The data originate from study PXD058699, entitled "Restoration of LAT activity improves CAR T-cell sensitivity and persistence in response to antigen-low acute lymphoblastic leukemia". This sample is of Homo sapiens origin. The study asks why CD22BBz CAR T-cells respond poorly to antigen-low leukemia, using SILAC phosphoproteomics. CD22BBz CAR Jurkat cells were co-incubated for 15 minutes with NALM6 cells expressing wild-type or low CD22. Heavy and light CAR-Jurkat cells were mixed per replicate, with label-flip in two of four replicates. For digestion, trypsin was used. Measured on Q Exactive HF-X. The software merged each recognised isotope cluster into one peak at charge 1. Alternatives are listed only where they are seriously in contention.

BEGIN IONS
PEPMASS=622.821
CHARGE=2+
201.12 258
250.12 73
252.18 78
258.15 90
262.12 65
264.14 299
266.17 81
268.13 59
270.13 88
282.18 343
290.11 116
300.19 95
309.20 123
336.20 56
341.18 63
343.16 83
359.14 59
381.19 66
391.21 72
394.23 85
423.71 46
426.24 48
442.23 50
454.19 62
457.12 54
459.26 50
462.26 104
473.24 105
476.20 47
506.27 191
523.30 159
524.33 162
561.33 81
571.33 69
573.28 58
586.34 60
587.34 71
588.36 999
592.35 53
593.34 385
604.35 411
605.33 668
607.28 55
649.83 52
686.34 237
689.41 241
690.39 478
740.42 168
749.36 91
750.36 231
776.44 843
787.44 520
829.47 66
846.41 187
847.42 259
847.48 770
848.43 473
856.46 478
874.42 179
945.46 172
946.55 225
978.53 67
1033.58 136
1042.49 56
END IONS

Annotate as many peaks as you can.
588.36 y5-H3PO4+ | 776.44 y7-H3PO4+ | 847.48 y8-H3PO4+ | 282.18 b3-H2O+ | 201.12 b2+ | 689.41 y6-H3PO4+ | 686.34 y5+ | 946.55 y9-H3PO4+ | 874.42 y7+ | 945.46 y8+ | 1033.58 y10-H3PO4+ | 309.20 y2+ | 300.19 b3+ | 258.15 int SVA | 476.20 y3+

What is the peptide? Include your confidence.
LSVASTPIS[+79.9663]QR[+6.0201], probability 99%

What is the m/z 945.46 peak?
The ion at m/z 945.46 is y8+, corresponding to the last 8 residues (ASTPISQR), charge 1+.

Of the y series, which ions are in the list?
y2, y3, y5, y7 and y8.

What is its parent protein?
Nucleolar and spindle-associated protein 1 (NUSAP1, Q9BXS6), residues 239 to 249.